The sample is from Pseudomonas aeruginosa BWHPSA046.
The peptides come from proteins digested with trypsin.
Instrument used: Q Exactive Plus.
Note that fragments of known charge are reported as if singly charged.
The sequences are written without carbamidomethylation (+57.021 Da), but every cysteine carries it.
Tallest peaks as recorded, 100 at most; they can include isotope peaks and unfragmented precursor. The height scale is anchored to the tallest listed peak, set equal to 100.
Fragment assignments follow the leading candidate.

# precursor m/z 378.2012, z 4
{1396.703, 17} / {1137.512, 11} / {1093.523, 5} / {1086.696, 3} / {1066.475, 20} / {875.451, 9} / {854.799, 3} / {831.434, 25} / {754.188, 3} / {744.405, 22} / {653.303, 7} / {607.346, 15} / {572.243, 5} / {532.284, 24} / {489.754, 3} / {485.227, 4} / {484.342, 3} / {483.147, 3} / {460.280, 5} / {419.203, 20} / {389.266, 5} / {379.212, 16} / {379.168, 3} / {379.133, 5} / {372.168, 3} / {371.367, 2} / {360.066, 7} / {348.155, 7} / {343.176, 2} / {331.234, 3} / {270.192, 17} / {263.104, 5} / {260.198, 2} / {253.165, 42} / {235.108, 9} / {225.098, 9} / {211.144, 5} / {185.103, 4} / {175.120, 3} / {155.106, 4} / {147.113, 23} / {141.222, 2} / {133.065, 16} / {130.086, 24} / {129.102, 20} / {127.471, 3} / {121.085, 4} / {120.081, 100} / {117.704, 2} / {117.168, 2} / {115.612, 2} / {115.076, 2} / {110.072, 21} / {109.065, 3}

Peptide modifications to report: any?
Nope.

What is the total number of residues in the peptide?
Its length is 12 residues.

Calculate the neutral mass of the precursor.
The calculation (m/z − 1.00728) × 4 returns 1508.776 Da.

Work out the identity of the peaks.
147.11 y1 | 260.20 y2 | 331.23 y3 | 460.28 y4 | 607.35 y5 | 744.41 y6 | 831.43 y7 | 489.75 y8^2 | 1093.52 y9 | 1396.70 y11 | 270.19 b2 | 532.28 b4 | 129.10 y1-H2O | 130.09 y1-NH3 | 253.17 b2-NH3 | 389.27 a3 | 225.10 int SH | 235.11 int FS | 263.10 int FD | 348.16 int FEA | 372.17 int FSH | 419.20 int RFD | 110.07 imm. H | 120.08 imm. F | 121.09 imm. F isotope

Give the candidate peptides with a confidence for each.
#1 LRFDFSHFEAIK, probability 0.99